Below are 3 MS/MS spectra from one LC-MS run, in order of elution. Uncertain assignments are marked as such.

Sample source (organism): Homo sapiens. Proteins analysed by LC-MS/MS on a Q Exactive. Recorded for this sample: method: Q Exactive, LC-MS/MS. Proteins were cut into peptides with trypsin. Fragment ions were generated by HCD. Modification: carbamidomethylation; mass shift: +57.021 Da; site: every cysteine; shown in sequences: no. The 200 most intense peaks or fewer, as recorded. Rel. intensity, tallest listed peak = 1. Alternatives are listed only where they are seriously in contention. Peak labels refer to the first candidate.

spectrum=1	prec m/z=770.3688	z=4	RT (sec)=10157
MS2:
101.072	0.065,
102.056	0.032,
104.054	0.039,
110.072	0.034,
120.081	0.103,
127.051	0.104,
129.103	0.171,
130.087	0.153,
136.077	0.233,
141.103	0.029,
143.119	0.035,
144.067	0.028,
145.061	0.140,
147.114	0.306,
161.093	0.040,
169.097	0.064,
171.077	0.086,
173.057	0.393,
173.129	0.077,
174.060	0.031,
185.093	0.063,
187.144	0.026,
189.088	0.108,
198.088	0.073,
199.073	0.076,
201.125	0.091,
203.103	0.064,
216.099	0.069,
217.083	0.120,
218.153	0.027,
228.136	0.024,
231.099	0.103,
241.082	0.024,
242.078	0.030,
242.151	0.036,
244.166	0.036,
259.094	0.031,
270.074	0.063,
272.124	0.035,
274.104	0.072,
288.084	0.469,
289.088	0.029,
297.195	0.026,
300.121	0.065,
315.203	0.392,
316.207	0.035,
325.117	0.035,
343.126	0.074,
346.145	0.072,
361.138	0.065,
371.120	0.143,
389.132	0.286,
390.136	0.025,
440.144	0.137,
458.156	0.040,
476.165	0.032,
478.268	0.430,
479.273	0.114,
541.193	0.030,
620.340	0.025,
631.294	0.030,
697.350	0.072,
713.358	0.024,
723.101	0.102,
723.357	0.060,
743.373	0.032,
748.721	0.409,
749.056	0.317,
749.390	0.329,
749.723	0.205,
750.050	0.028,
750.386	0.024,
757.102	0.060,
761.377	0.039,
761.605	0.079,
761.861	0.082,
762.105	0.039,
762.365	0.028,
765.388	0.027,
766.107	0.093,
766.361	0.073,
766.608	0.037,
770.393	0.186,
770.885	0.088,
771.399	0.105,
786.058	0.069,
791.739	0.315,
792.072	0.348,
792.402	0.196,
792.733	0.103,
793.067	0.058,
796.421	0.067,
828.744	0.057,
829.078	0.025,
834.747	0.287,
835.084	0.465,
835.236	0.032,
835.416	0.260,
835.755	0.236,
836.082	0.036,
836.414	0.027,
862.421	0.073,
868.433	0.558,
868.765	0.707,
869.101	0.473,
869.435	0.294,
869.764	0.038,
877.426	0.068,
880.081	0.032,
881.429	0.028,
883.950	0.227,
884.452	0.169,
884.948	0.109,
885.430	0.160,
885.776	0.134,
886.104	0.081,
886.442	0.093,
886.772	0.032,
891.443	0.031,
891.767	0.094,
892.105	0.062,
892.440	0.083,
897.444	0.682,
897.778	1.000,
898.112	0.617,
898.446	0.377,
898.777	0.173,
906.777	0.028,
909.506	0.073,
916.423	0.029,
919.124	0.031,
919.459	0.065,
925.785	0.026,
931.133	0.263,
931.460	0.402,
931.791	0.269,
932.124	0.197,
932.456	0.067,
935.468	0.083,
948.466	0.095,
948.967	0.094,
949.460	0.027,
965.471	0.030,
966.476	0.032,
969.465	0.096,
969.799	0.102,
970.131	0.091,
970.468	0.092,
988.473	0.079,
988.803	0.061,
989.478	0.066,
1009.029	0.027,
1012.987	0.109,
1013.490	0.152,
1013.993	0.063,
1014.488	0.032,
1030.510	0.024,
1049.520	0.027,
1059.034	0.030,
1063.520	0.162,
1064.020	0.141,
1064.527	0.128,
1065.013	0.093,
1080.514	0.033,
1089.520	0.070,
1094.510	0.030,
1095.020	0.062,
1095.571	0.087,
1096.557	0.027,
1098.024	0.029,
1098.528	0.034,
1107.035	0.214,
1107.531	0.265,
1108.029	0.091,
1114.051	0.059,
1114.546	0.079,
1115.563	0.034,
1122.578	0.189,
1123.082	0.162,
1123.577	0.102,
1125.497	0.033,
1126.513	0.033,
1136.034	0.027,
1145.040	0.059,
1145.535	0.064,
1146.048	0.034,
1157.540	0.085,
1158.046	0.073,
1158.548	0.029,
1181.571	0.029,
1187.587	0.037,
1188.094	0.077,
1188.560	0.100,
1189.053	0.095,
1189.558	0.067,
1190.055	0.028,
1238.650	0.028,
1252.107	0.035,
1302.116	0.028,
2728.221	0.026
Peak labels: [(101.072, "Imm-Q"), (102.056, "Imm-E"), (104.054, "Imm-M"), (129.103, "y1-H2O"), (130.087, "y1-NH3"), (136.077, "Imm-Y"), (141.103, "int. PA-CO"), (145.061, "a2"), (147.114, "y1"), (161.093, "int. TS-CO"), (169.097, "int. PA"), (171.077, "int. TS-H2O"), (173.057, "b2"), (174.060, "b2 M+1"), (189.088, "int. TS"), (199.073, "int. DT-H2O"), (201.125, "y2-NH3"), (203.103, "int. TE-CO"), (217.083, "int. DT"), (218.153, "y2"), (228.136, "int. LN"), (231.099, "int. TE"), (241.082, "int. EE-H2O"), (259.094, "int. EE"), (270.074, "b3-H2O"), (274.104, "int. GDT"), (288.084, "b3"), (289.088, "b3 M+1"), (297.195, "y3-H2O"), (315.203, "y3"), (316.207, "y3 M+1"), (361.138, "a4"), (371.120, "b4-H2O"), (389.132, "b4"), (390.136, "b4 M+1"), (458.156, "b5-H2O"), (476.165, "b5"), (478.268, "y4"), (479.273, "y4 M+1"), (748.721, "y18^3"), (749.056, "y18^3 M+1"), (749.390, "y18^3 M+2"), (749.723, "y18^3 M+3"), (766.107, "precursor-NH3^4"), (766.361, "precursor-NH3^4 M+1"), (766.608, "precursor-NH3^4 M+2"), (791.739, "y19^3"), (792.072, "y19^3 M+1"), (792.402, "y19^3 M+2"), (792.733, "y19^3 M+3"), (834.747, "y20^3"), (835.084, "y20^3 M+1"), (835.416, "y20^3 M+2"), (835.755, "y20^3 M+3"), (868.433, "y21^3"), (868.765, "y21^3 M+1"), (869.101, "y21^3 M+2"), (869.435, "y21^3 M+3"), (897.444, "y22^3"), (897.778, "y22^3 M+1"), (898.112, "y22^3 M+2"), (898.446, "y22^3 M+3"), (931.133, "y23^3"), (931.460, "y23^3 M+1"), (931.791, "y23^3 M+2"), (932.124, "y23^3 M+3"), (969.465, "y24^3"), (969.799, "y24^3 M+1"), (970.131, "y24^3 M+2"), (970.468, "y24^3 M+3"), (988.473, "y25^3"), (988.803, "y25^3 M+1"), (1122.578, "y18^2"), (1123.082, "y18^2 M+1"), (1123.577, "y18^2 M+2")]
Match: N(deam)GDTSTEEPMLNVQRIRMEPWDYPAK
ID confidence: 90%
Modifications: deamidation on N1
Cleavages seen: 12 of 25

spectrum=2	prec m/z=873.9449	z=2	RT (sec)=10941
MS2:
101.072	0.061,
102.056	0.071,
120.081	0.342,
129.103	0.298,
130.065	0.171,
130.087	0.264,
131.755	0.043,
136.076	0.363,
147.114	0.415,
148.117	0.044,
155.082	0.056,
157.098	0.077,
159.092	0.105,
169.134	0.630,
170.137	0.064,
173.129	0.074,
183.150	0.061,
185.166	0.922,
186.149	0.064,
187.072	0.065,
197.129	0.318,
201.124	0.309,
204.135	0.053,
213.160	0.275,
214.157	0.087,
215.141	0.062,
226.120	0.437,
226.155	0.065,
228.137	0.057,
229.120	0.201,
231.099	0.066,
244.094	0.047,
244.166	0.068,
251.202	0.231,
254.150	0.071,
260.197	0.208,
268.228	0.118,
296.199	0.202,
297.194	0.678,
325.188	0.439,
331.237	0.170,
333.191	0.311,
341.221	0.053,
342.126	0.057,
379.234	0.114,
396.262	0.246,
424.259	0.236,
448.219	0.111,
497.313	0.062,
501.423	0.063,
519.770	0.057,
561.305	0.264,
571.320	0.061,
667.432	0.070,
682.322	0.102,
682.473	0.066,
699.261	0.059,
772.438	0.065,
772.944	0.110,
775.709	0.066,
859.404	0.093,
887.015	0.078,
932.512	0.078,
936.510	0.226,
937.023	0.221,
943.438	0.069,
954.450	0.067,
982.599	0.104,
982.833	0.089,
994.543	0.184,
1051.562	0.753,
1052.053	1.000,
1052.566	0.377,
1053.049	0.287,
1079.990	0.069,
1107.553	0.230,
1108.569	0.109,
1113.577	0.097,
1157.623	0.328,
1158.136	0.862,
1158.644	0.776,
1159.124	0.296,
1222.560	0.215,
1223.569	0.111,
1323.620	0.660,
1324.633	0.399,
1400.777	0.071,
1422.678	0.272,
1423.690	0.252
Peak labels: [(101.072, "a2"), (120.081, "Imm-F"), (129.103, "y1-H2O"), (130.087, "y1-NH3"), (147.114, "y1"), (148.117, "y1 M+1"), (159.092, "Imm-W"), (226.120, "b3"), (254.150, "int. GPV"), (296.199, "int. PVV"), (297.194, "a4"), (325.188, "b4"), (333.191, "y2"), (396.262, "a5"), (424.259, "b5"), (448.219, "y3"), (561.305, "y4"), (1107.553, "y9"), (1222.560, "y10"), (1223.569, "y10 M+1"), (1323.620, "y11"), (1324.633, "y11 M+1"), (1422.678, "y12"), (1423.690, "y12 M+1")]
Match: AGPVVTDN(deam)GNFILDWK
ID confidence: 80%
Alternative assignments: AGPVVTDNGN(deam)FILDWK (confidence 15%)

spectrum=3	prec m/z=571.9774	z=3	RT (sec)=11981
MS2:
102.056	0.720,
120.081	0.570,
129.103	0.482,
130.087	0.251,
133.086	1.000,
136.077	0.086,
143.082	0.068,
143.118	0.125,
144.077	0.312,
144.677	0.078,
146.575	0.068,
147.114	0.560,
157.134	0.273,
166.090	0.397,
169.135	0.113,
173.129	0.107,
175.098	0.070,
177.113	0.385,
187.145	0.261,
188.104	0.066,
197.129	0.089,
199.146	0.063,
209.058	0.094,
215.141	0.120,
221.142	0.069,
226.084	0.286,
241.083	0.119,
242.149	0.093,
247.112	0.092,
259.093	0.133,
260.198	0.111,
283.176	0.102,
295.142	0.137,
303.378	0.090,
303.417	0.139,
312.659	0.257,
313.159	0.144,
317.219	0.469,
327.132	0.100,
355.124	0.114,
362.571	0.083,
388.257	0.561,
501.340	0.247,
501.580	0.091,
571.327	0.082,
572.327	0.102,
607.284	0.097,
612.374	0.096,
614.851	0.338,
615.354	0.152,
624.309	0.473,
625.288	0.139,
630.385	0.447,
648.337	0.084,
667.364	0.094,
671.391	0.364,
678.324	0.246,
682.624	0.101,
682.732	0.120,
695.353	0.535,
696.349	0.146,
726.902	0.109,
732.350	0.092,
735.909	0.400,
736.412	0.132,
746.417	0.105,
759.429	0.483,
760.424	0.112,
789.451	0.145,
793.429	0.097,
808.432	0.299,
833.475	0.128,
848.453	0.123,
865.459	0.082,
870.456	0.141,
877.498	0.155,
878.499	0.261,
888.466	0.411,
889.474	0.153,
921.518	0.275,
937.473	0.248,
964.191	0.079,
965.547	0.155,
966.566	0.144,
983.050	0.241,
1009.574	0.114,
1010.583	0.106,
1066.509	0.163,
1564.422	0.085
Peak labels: [(102.056, "a1"), (129.103, "y1-H2O"), (130.087, "y1-NH3"), (147.114, "y1"), (226.084, "b2-H2O"), (241.083, "int. EE-H2O"), (242.149, "int. LAG"), (259.093, "int. EE"), (260.198, "y2"), (312.659, "b5-H2O^2"), (313.159, "b5-H2O^2 M+1"), (317.219, "y3"), (355.124, "b3-H2O"), (388.257, "y4"), (501.340, "y5"), (607.284, "b10^2"), (612.374, "y6-H2O"), (614.851, "y11^2"), (615.354, "y11^2 M+1"), (624.309, "b5-H2O"), (625.288, "b5-NH3"), (630.385, "y6"), (671.391, "y12^2"), (695.353, "b6-H2O"), (726.902, "y13-H2O^2"), (735.909, "y13^2"), (736.412, "y13^2 M+1"), (759.429, "y7"), (808.432, "b7-H2O"), (870.456, "y8-H2O"), (888.466, "y8"), (889.474, "y8 M+1"), (937.473, "b8-H2O"), (1066.509, "b9-H2O")]
Match: ENELRALEEELAGLK
ID confidence: 99%
Modifications: none
Cleavages seen: 11 of 14